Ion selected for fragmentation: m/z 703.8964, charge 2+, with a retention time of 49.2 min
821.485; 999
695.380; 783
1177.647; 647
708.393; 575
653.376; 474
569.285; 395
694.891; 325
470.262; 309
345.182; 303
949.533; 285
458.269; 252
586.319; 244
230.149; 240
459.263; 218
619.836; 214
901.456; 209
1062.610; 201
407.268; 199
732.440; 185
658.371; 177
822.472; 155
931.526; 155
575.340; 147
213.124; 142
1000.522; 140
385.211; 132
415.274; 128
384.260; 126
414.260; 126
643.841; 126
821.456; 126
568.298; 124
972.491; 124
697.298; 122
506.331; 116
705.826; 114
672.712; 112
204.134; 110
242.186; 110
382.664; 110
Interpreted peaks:
407.268 → y3
506.331 → y4
708.393 → y6
821.485 → y7
949.533 → y8
1062.610 → y9
1177.647 → y10
653.376 → y11++
230.149 → b2
345.182 → b3
458.269 → b4
586.319 → b5
901.456 → b8
1000.522 → b9
242.186 → y2-H2O
931.526 → y8-H2O
213.124 → b2-NH3
568.298 → b5-H2O
569.285 → b5-NH3
385.211 → b7-NH3++
694.891 → prec-H2O++
695.380 → prec-NH3++
470.262 → DLQL internal
Peptide call: TKDLQLSDVFLK
ID confidence: 99%
Molecular formula: C64H107N15O20
Monoisotopic mass: 1405.7817 Da
Bonds covered: 8 of 11
Protein match: Complement component C6 (C6, Q29RU4)
Protein positions: 329-340
Organism: Bos taurus
Stretches of unproven order: S7-D8, F10-K12

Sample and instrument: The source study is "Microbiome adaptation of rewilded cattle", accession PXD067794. In terms of species, the sample is from Bos taurus. Conditions of this sample: material: feces; setting: rewilded free-ranging herd, forest and coastal foraging; extract: microbial cell protein, in-gel tryptic digest. Protease: trypsin. Analysis was carried out on timsTOF Pro.